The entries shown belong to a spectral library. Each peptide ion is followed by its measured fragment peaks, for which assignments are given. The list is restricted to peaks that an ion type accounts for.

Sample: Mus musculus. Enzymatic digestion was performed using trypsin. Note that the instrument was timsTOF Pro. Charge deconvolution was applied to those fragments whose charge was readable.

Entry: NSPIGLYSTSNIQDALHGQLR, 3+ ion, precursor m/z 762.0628
299.130,9 "b3+"
412.218,6 "b4+"
473.281,10 "y4+"
564.319,5 "b6-H2O+"
610.339,31 "y5+"
676.364,7 "y12++"
756.392,10 "parent-NH3+++"
892.463,5 "y8-NH3+"
899.966,5 "y16-NH3++"
908.489,10 "y16++"
1037.548,7 "y9+"
1452.760,23 "y13+"
1539.792,26 "y14+"
1702.854,46 "y15+"
1872.959,80 "y17+"
1986.060,21 "y18+"
2083.098,100 "y19+"
Confidence: almost certain, 99%